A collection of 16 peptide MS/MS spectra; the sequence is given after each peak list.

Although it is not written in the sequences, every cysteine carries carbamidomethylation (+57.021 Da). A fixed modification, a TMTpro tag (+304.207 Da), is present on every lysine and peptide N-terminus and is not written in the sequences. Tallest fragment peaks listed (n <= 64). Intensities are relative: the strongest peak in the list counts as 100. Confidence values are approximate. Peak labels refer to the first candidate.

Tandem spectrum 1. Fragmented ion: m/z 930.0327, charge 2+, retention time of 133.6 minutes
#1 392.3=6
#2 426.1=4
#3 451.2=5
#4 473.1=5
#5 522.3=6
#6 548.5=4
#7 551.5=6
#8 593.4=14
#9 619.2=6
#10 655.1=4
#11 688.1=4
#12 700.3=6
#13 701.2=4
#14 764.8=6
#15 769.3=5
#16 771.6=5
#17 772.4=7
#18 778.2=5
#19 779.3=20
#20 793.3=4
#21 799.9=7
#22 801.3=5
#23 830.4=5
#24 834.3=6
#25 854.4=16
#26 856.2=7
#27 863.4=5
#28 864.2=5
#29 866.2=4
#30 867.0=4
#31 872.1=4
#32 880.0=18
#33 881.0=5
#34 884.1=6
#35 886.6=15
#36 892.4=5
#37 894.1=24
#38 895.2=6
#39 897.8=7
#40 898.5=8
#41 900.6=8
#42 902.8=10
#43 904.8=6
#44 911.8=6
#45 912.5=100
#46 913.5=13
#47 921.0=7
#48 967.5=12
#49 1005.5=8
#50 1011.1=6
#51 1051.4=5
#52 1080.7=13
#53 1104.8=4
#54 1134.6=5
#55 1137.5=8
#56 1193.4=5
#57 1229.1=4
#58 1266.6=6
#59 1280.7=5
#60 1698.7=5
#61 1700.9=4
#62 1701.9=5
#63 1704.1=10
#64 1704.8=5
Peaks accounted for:
mz,ion
779.3,y5
854.4,b4
593.4,y3
1080.7,b6
967.5,b5
1005.5,y7
1137.5,b7
921.0,precursor-H2O++
392.3,b1
522.3,y2
1266.6,b8
451.2,y1
892.4,y6
1134.6,y8
Shortlist:
#1 SFWELIGEAAK (firm, 99%)

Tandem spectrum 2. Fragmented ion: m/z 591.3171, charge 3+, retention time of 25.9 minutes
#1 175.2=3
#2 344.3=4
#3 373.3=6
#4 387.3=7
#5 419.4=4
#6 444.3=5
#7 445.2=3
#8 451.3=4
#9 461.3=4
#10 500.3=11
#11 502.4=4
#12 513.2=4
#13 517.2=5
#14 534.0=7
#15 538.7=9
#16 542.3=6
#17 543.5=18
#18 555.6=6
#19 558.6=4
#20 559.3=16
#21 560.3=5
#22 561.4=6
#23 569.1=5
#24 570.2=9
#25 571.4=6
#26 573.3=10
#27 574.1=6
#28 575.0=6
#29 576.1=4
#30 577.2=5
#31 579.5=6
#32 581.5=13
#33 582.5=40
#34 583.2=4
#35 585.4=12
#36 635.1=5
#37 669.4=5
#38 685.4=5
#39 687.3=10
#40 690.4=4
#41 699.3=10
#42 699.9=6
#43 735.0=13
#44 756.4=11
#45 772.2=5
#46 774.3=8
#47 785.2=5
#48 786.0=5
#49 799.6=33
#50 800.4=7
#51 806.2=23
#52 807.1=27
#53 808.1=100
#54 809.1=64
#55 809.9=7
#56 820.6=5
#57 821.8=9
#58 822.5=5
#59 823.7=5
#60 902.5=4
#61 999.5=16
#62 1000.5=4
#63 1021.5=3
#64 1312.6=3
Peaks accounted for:
mz,ion
799.6,b13++
543.5,b8++
999.5,y10
735.0,b12++
585.4,precursor-H2O+++
500.3,y10++ or b7++
756.4,b4-NH3 or y7-H2O
573.3,y5-NH3
699.3,b11++
687.3,y6
774.3,y7
902.5,y9
1000.5,y10 isotope
461.3,b1
175.2,y1
Shortlist:
#1 RPQSPGASPSQAER (firm, 99%)

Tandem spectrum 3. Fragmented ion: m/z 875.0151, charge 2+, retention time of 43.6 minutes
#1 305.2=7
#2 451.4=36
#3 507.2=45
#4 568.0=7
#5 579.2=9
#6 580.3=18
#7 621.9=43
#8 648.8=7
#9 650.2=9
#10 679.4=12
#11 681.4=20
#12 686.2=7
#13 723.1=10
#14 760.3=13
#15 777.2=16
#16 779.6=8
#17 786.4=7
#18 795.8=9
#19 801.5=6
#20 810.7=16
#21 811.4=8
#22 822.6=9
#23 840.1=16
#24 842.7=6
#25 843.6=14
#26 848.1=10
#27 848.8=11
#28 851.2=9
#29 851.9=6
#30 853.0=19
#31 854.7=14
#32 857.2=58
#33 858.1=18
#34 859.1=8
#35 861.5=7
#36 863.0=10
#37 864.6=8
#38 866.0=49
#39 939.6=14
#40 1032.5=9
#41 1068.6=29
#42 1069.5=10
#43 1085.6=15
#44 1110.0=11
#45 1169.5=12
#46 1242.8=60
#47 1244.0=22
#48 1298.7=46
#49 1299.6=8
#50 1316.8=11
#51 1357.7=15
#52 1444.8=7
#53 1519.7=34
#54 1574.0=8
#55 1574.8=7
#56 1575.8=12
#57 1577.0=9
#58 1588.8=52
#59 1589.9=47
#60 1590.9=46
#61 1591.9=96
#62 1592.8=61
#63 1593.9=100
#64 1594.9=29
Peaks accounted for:
mz,ion
1242.8,y5
866.0,precursor-H2O++
1298.7,b6
507.2,b2
621.9,y5++
451.4,y1
1068.6,b4
1244.0,y5 isotope
681.4,y3
580.3,y2
1357.7,y6
939.6,b3
679.4,y6++
1069.5,b4 isotope
1299.6,b6 isotope
Shortlist:
#1 SDKETEK (firm, 99%)

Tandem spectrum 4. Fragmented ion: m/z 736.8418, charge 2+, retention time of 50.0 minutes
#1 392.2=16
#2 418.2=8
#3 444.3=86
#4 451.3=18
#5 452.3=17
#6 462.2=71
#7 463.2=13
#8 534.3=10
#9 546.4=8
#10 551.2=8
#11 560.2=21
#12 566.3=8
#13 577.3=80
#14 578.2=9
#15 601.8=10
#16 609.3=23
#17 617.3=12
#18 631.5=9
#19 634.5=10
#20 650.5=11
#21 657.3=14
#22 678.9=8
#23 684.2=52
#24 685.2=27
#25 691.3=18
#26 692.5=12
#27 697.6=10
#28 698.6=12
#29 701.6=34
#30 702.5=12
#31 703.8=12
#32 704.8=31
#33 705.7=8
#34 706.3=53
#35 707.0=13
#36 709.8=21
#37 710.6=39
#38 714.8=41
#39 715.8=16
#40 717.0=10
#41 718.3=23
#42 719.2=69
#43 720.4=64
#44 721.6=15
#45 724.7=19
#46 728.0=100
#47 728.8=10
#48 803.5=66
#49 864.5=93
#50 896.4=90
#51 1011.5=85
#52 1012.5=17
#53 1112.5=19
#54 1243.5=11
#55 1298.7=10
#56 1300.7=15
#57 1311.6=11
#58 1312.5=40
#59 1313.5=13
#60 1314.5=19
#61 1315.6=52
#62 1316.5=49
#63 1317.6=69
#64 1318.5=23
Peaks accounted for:
mz,ion
728.0,precursor-H2O++
896.4,b5
1011.5,b6
577.3,y4
462.2,y3
560.2,y4-NH3
1112.5,b7
1012.5,b6 isotope
392.2,b1
463.2,y3 isotope
534.3,b2-H2O
1298.7,b8
578.2,y4 isotope
Shortlist:
#1 SCQTDDTWR (firm, 99%)

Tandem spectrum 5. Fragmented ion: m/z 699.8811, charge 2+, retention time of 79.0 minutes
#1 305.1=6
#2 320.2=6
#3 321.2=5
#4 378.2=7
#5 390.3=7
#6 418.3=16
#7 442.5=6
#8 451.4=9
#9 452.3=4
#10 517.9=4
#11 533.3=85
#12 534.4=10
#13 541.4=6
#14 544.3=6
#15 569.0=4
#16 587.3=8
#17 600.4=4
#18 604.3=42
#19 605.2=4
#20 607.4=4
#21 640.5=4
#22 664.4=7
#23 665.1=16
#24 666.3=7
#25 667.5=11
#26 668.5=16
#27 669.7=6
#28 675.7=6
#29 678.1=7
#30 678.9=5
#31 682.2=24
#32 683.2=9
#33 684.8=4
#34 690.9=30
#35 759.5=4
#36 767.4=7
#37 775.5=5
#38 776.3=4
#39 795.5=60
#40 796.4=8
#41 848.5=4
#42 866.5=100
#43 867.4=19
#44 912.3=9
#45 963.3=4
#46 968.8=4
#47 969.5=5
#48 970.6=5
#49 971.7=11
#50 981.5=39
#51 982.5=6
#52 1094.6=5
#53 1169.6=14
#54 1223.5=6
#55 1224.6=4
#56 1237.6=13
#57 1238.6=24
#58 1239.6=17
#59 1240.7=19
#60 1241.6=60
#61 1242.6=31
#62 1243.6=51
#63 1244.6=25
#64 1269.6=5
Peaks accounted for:
mz,ion
866.5,y8
533.3,b2
795.5,b4
604.3,y6
981.5,y9
690.9,precursor-H2O++
867.4,y8 isotope
418.3,b1
668.5,a3
534.4,b2 isotope
587.3,y6-NH3
796.4,b4 isotope
390.3,a1
767.4,a4
982.5,y9 isotope
605.2,y6 isotope
848.5,y8-H2O
Shortlist:
#1 LDYVPSSASR (good, 90%)

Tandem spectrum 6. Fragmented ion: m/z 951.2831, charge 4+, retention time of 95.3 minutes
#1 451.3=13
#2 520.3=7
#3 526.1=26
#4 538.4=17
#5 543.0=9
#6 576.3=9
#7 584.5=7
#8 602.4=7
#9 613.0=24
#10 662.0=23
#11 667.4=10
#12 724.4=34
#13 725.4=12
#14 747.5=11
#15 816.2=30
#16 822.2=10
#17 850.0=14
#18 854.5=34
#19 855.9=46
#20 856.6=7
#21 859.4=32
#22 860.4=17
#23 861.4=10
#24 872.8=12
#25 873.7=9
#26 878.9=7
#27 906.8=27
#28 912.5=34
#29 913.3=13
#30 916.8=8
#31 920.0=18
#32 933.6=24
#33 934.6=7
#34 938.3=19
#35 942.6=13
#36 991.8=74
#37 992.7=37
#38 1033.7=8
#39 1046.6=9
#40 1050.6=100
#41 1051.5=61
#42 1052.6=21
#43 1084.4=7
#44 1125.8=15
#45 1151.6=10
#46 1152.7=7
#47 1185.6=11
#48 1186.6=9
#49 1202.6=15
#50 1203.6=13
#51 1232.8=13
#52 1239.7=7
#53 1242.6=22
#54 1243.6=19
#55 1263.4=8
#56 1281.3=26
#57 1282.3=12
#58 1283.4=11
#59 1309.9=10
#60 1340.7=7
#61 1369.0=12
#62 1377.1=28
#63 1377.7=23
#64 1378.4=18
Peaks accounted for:
mz,ion
1050.6,y7
991.8,b16++
1051.5,y7 isotope
854.5,y19+++
724.4,y4
859.4,b7
1377.1,b24++
1242.6,b12
1243.6,b12 isotope
538.4,y2
860.4,b7 isotope
451.3,y1
725.4,y4 isotope
1185.6,b11
1151.6,y8
667.4,y3
1186.6,b11 isotope
576.3,y8++
1084.4,b10
1152.7,y8 isotope
Shortlist:
#1 GSAPAGNPGATGPPLKPAVTLTSTPTQGESK (good, 90%)

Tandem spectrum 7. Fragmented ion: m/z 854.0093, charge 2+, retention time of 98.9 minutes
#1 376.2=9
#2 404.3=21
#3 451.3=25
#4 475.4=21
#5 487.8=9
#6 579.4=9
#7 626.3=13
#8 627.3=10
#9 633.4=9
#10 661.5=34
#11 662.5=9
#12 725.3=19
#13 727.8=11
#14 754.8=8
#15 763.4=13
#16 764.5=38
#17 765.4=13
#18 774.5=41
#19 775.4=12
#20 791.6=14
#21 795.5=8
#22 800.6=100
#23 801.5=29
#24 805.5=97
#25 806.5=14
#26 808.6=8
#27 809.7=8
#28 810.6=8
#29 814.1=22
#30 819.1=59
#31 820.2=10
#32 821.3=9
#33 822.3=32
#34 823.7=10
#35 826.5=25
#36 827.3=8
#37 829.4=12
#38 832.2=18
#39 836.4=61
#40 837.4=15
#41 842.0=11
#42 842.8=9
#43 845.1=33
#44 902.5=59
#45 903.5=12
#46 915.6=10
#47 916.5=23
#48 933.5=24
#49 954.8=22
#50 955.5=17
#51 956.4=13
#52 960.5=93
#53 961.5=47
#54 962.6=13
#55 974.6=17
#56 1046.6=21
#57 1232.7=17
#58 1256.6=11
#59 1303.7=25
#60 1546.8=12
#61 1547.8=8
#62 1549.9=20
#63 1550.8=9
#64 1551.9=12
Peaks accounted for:
mz,ion
805.5,y4
902.5,b5
774.5,b4
661.5,b3
845.1,precursor-H2O++
451.3,y1
1303.7,y8
933.5,y5
916.5,y5-NH3
475.4,b2
1046.6,y6
404.3,b1
1232.7,y7
806.5,y4 isotope
903.5,b5 isotope
775.4,b4 isotope
1256.6,b8
915.6,y5-H2O
579.4,y2
633.4,a3
376.2,a1
662.5,b3 isotope
Shortlist:
#1 VAWIQPEQK (firm, 99%)

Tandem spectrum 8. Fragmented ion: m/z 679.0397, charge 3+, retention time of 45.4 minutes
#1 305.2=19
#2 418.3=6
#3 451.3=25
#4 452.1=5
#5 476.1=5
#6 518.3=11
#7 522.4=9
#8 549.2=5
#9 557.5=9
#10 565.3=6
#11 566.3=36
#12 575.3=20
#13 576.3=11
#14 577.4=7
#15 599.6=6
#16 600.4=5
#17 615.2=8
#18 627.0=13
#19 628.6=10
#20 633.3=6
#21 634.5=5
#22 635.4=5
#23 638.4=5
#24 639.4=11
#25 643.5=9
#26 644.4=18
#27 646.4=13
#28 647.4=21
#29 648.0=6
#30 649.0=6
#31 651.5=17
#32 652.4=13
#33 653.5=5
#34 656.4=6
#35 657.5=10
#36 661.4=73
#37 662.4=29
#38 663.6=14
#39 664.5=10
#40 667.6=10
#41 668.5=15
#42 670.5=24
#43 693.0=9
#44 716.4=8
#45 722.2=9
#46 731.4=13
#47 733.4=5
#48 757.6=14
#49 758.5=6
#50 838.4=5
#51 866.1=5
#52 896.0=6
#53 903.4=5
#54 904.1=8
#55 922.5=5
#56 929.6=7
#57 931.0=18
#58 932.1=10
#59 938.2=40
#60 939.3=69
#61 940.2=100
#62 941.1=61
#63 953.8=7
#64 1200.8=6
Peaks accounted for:
mz,ion
451.3,y1
651.5,y3
757.6,b12++
628.6,b10++
693.0,b11++
557.5,b8++
522.4,y2
716.4,b4-NH3
633.3,y3-H2O
452.1,y1 isotope
733.4,b4
922.5,y6
Shortlist:
#1 NTGRPPGEAAEEAK (good, 90%)

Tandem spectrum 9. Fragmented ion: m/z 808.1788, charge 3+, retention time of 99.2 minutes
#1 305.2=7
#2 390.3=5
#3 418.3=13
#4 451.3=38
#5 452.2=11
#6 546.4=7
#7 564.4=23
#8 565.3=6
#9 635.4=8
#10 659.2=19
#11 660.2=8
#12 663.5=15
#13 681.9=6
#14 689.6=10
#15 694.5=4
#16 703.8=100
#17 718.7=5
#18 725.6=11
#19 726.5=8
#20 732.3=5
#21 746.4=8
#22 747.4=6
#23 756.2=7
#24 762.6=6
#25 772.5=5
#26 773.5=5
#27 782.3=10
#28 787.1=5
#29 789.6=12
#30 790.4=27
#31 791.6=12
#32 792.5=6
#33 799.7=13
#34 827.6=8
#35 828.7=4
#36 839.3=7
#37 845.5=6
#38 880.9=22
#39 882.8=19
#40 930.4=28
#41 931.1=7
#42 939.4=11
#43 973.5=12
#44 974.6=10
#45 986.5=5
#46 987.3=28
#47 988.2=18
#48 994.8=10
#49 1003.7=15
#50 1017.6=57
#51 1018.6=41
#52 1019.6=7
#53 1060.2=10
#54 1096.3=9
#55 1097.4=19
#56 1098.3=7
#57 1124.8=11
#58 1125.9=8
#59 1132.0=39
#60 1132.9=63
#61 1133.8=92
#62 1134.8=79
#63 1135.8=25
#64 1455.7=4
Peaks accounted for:
mz,ion
703.8,b7++
1017.6,y6
1018.6,y6 isotope
451.3,y1
564.4,y2
880.9,b10++
882.8,y10++
663.5,y3
418.3,b1
789.6,y8++
973.5,b6
725.6,y7++
939.4,y11++
452.2,y1 isotope
746.4,b4
827.6,b5-H2O
839.3,y9++
565.3,y2 isotope
845.5,b5
773.5,y4-H2O
390.3,a1
986.5,b12++
828.7,b5-H2O isotope
694.5,b7-H2O++
Shortlist:
#1 LQLSVQKPEQVIK (firm, 99%)

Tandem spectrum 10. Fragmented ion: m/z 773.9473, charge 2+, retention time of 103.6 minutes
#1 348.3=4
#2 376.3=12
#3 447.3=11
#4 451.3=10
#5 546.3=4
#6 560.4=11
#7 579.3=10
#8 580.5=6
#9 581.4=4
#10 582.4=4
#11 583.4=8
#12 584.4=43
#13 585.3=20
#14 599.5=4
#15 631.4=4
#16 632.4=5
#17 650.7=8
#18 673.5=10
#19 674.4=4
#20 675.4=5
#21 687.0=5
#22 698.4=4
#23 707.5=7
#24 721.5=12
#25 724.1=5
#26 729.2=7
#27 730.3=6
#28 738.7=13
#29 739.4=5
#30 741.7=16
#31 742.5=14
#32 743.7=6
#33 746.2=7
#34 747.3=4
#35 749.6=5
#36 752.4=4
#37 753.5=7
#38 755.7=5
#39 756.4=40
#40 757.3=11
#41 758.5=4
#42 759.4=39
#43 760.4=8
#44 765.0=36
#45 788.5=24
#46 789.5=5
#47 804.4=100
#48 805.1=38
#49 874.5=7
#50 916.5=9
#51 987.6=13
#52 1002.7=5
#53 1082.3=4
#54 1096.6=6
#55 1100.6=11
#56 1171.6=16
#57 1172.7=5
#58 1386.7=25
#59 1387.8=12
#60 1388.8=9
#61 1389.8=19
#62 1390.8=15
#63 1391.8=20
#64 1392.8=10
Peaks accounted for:
mz,ion
759.4,y7
765.0,precursor-H2O++
788.5,b5
1171.6,y11
987.6,y9 or b7
376.3,b1
560.4,y5 or b3
447.3,b2 or y4
1100.6,y10 or b8
673.5,b4
916.5,b6
760.4,y7 isotope
874.5,y8
789.5,b5 isotope
1172.7,y11 isotope
348.3,a1
631.4,y6
674.4,b4 isotope
Shortlist:
#1 AALLDQALSNAR (firm, 99%)

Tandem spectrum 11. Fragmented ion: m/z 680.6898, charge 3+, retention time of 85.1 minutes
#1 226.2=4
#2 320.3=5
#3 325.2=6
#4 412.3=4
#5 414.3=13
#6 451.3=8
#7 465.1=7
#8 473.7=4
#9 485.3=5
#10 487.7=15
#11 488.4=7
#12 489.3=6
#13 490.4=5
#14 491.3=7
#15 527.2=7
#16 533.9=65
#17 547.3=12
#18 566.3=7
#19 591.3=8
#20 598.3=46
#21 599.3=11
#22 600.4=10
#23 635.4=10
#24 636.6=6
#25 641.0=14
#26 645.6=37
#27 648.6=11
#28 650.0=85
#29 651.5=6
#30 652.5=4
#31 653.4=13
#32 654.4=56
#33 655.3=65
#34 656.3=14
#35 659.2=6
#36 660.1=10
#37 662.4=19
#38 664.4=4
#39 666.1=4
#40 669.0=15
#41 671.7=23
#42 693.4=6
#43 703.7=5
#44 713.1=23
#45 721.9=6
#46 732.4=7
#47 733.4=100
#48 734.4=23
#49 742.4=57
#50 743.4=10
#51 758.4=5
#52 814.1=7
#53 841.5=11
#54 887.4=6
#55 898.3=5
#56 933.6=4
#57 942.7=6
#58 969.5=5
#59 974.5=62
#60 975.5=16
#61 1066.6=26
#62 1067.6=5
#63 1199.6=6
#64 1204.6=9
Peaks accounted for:
mz,ion
733.4,b4
650.0,b10++
533.9,y11++
655.3,y7
974.5,b7
742.4,y8
654.4,y14++
598.3,y6
1066.6,y11
734.4,b4 isotope
713.1,b12-H2O++
975.5,b7 isotope
641.0,b10-H2O++
656.3,y7 isotope
414.3,y4
547.3,b3
599.3,y6 isotope
841.5,y9
743.4,y8 isotope
591.3,b9-H2O++
814.1,b14++
693.4,b11++
887.4,b6
1199.6,b9
721.9,b12++
969.5,y10
1067.6,y11 isotope
485.3,y10++
933.6,b17++
412.3,y9-H2O++
Shortlist:
#1 AGNWPGSPQVSGPSPAAR (firm, 99%)

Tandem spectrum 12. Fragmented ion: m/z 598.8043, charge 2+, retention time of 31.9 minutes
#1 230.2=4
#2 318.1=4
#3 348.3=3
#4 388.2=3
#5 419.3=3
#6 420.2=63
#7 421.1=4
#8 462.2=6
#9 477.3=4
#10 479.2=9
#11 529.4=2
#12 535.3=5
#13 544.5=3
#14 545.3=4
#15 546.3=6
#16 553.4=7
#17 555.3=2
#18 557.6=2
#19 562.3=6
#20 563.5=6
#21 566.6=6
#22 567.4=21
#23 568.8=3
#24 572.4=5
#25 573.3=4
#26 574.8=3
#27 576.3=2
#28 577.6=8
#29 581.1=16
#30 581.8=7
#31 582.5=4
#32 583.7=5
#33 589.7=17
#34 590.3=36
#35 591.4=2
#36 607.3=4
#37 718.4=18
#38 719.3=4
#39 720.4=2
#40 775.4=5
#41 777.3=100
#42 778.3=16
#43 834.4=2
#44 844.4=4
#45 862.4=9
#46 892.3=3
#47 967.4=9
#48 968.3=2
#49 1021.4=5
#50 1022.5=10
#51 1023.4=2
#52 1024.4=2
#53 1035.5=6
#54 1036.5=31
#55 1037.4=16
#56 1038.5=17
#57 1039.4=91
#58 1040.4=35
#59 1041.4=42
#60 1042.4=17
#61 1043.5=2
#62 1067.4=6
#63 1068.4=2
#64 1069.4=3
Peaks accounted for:
mz,ion
777.3,y7
420.2,b1
718.4,b4
589.7,precursor-H2O++
778.3,y7 isotope
1022.5,b7
862.4,b6
479.2,y4
462.2,y4-NH3
562.3,a3
775.4,b5
572.4,b3-H2O
421.1,b1 isotope
607.3,y5
318.1,y2-NH3
477.3,b2
719.3,b4 isotope
844.4,b6-H2O
834.4,a6
1023.4,b7 isotope
Shortlist:
#1 DGIQGSCR (firm, 99%)

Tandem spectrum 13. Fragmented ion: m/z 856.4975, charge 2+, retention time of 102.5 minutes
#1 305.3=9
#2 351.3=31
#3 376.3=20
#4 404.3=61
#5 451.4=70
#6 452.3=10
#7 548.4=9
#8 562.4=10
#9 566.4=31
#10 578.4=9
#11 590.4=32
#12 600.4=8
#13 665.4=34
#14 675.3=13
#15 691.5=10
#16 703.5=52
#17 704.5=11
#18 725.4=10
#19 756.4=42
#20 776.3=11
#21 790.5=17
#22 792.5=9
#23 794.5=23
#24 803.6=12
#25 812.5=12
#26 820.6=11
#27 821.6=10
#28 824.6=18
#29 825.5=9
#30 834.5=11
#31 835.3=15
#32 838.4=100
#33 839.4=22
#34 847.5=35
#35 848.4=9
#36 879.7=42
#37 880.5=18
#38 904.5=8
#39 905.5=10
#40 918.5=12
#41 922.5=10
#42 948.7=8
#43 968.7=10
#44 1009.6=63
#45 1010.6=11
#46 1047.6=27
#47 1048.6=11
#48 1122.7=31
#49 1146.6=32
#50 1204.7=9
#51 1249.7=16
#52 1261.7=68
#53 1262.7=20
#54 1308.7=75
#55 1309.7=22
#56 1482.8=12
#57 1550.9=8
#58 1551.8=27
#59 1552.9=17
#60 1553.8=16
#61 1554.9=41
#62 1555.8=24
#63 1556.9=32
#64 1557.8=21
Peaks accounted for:
mz,ion
1308.7,y8
451.4,y1
1261.7,b8
1009.6,y6
404.3,b1
703.5,b3
847.5,precursor-H2O++
665.4,y3
590.4,b2
1146.6,b7
1122.7,y7
566.4,y2
1047.6,b6
794.5,y4
1309.7,y8 isotope
1262.7,b8 isotope
376.3,a1
790.5,b4
675.3,a3
918.5,b5
1048.6,b6 isotope
1010.6,y6 isotope
704.5,b3 isotope
922.5,y5
562.4,a2
452.3,y1 isotope
905.5,y5-NH3
548.4,y2-H2O
Shortlist:
#1 VWLSQEVDK (firm, 99%)

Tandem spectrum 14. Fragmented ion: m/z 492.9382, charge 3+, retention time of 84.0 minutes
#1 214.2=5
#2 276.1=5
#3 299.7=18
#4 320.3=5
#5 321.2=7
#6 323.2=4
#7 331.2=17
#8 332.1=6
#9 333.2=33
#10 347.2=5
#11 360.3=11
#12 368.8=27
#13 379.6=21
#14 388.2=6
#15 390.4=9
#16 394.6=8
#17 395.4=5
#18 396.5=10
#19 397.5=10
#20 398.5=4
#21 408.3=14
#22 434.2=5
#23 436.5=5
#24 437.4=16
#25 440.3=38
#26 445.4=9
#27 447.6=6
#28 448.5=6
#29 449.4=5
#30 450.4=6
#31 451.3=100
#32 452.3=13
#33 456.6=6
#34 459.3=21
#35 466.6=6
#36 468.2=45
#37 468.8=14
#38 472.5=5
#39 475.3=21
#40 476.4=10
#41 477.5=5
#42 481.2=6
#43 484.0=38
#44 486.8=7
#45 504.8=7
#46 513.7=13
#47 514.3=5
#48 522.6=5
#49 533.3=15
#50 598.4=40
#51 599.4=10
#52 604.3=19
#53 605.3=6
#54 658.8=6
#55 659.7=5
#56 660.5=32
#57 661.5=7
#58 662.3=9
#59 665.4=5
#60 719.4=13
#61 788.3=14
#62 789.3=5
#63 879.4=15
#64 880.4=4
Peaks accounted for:
mz,ion
451.3,y1
598.4,y2
440.3,b5++
604.3,b3
299.7,y2++
437.4,y4++
879.4,b5
533.3,b2
719.4,b4
452.3,y1 isotope
360.3,b4++
599.4,y2 isotope
605.3,b3 isotope
434.2,b1
880.4,b5 isotope
Shortlist:
#1 EVADCFK (firm, 99%)

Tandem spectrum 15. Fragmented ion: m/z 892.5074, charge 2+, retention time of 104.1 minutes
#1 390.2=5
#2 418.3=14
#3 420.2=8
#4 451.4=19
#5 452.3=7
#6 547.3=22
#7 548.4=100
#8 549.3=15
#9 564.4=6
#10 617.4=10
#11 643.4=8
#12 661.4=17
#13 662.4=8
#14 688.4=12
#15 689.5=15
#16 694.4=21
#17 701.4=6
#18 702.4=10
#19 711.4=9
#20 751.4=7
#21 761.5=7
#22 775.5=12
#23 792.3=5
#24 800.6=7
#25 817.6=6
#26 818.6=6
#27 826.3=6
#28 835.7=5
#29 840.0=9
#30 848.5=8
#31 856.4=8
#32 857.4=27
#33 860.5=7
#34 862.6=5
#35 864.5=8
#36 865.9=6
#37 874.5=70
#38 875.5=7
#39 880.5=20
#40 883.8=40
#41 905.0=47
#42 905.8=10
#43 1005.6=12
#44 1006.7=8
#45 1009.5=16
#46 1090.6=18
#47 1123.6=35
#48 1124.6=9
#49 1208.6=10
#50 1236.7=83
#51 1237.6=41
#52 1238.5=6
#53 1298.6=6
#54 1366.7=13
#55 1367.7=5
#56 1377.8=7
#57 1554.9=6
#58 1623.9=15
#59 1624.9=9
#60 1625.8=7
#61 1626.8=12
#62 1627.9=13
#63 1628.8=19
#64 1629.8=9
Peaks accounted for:
mz,ion
548.4,y2
1236.7,b8
1237.6,y8
883.8,precursor-H2O++
1123.6,b7
547.3,b2
694.4,b3
880.5,b5
451.4,y1
1090.6,y7
661.4,y3
1009.5,b6
549.3,y2 isotope
418.3,b1
1366.7,y9
775.5,y4
1208.6,a8
1124.6,b7 isotope
643.4,y3-H2O
662.4,y3 isotope
751.4,b4
452.3,y1 isotope
1238.5,y8 isotope
1367.7,y9 isotope
390.2,a1
Shortlist:
#1 LEFGEENLPK (firm, 99%)

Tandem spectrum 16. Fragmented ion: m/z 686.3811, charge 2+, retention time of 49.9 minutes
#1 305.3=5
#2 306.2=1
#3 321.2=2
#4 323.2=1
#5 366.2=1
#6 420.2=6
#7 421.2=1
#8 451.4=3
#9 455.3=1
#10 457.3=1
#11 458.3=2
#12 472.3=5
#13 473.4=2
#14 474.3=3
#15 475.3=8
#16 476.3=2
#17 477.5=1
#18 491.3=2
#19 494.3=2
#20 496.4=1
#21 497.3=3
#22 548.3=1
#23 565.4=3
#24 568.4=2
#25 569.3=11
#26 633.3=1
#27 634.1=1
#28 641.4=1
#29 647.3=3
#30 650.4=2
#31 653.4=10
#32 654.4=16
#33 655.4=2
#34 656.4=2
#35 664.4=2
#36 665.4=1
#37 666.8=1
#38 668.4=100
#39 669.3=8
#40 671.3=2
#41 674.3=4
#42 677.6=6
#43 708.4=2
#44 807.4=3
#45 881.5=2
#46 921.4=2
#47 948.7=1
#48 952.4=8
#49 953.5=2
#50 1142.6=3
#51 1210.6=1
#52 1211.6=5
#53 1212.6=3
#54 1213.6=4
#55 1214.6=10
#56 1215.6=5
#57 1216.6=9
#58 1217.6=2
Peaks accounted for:
mz,ion
952.4,y6
677.6,precursor-H2O++
420.2,b1
647.3,y3-NH3
565.4,y2
451.4,y1
664.4,y3
881.5,y5
491.3,b2
921.4,b6
953.5,y6 isotope
665.4,y3 isotope
421.2,b1 isotope
Shortlist:
#1 DAGCVNK (good, 90%)

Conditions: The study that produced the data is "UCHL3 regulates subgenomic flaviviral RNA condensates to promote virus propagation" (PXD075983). Sample origin: Homo sapiens. The sample: strain: HEK293; material: streptavidin pulldown of cell lysate; extract: biotinylated proteins (BASU proximity labelling, streptavidin enrichment); mixed conditions: ZIKV sfRNA-BoxB or control RNA motif, Zika virus or mock infection. Digest: trypsin. For these measurements the instrument was Q Exactive HF and fragmentation was done by CID. Expect fragment mass errors of up to 0.5 m/z.